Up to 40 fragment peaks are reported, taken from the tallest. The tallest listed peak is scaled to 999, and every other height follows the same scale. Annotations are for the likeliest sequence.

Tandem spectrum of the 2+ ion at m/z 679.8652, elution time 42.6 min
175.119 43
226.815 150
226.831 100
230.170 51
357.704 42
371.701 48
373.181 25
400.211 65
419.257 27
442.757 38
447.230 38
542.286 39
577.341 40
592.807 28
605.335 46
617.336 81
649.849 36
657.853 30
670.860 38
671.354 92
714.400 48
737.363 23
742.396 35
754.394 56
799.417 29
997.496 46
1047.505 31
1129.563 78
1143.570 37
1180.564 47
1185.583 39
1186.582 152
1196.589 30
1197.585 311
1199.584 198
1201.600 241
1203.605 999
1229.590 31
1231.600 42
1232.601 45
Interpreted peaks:
175.119 y1
447.230 y4
617.336 y6
754.394 y7
997.496 y9
419.257 b2
605.335 b3
742.396 b4
799.417 b5
400.211 b5^2+
542.286 b8^2+
592.807 b9^2+
373.181 y3-NH3
737.363 y7-NH3
577.341 a3
714.400 a4
670.860 precursor-H2O^2+
671.354 precursor-NH3^2+
Sequence: [TMTpro]-GGWHGLGNTR (almost certain)
Bond coverage: 8 of 9
Order not shown by the fragments: G7-N8

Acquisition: The proteins had been digested by trypsin. The instrument used was Orbitrap Fusion Lumos.